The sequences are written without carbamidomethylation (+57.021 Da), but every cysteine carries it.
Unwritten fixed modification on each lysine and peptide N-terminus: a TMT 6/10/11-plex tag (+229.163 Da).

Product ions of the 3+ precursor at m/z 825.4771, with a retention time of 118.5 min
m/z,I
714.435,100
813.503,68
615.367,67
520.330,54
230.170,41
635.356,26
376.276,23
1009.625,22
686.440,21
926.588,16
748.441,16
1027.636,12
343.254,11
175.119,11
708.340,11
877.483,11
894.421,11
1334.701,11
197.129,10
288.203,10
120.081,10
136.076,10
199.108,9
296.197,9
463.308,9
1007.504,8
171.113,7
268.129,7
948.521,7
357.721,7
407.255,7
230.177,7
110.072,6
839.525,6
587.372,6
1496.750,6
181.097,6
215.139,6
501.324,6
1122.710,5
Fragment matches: [(171.113, "internal PT-CO"), (181.097, "internal PT-H2O"), (197.129, "internal IT-H2O"), (199.108, "internal PT"), (215.139, "internal IT"), (230.170, "whole tag"), (343.254, "b1"), (376.276, "y1"), (463.308, "y2"), (501.324, "b3"), (520.330, "y3"), (587.372, "a4"), (615.367, "b4"), (635.356, "y4"), (686.440, "a5"), (714.435, "b5"), (748.441, "y5"), (813.503, "b6"), (877.483, "y6"), (926.588, "b7"), (948.521, "y7"), (1009.625, "b8-H2O"), (1027.636, "b8"), (1122.710, "b9-H2O"), (1334.701, "y11")]
Best hit: ITGNVVITLPTSTAELDGSK (confidence 99%)
Theoretical neutral mass: 2473.4045 Da | Error: +2.0 ppm | Intensity explained: 82% | Bond coverage: 15 of 19 | Source protein: Dyslexia-associated protein KIAA0319-like protein (KIAA0319L, Q8IZA0) | Residues: 697-716 | Measured neutral mass: 2473.409 Da

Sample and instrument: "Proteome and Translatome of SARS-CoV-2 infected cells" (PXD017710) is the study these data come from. Biological source: Homo sapiens. Experimental condition: run type: fraction series; material: cells; fraction: 5. Digest: trypsin. How were the spectra acquired? On Q Exactive HF, using HCD.